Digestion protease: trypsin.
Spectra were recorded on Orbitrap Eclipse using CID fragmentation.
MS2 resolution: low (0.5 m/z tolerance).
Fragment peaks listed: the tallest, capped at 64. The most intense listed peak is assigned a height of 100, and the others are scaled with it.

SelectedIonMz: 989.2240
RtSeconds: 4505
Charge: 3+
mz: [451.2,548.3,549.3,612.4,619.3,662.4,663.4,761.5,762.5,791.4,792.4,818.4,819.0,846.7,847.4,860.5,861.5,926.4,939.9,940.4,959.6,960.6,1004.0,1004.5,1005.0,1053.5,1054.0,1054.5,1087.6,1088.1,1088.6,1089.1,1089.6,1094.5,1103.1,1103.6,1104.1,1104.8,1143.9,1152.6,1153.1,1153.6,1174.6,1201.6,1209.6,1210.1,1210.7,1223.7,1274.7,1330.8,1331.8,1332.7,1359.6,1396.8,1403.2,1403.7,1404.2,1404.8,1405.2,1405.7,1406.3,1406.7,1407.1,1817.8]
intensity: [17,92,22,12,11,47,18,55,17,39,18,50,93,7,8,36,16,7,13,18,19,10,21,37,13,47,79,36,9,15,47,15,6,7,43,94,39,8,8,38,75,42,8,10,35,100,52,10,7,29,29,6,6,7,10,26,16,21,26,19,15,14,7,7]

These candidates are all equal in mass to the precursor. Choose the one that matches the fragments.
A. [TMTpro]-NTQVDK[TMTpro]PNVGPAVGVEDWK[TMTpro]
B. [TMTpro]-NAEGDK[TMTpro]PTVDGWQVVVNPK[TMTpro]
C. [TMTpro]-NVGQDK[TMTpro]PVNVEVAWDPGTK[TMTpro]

B, peptide [TMTpro]-NAEGDK[TMTpro]PTVDGWQVVVNPK[TMTpro]. How many b and y ions does each candidate match? 3 for A, 23 for B and 4 for C.

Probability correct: 0.99
Assignments: 451.2 (y1) | 548.3 (y2) | 662.4 (y3) | 761.5 (y4) | 860.5 (y5) | 959.6 (y6) | 1087.6 (y7) | 1330.8 (y9) | 1088.6 (y14++) | 1174.6 (y16++) | 1274.7 (y18++) | 619.3 (b3) | 791.4 (b5) | 1223.7 (b6) | 612.4 (b6++) | 818.4 (b10++) | 847.4 (b11++) | 940.4 (b12++) | 1004.5 (b13++) | 1054.0 (b14++) | 1103.6 (b15++) | 1153.1 (b16++) | 1210.1 (b17++) | 1403.7 (b8-H2O) | 549.3 (y2 M+1) | 663.4 (y3 M+1) | 762.5 (y4 M+1) | 792.4 (b5 M+1) | 861.5 (y5 M+1) | 960.6 (y6 M+1) | 1331.8 (y9 M+1)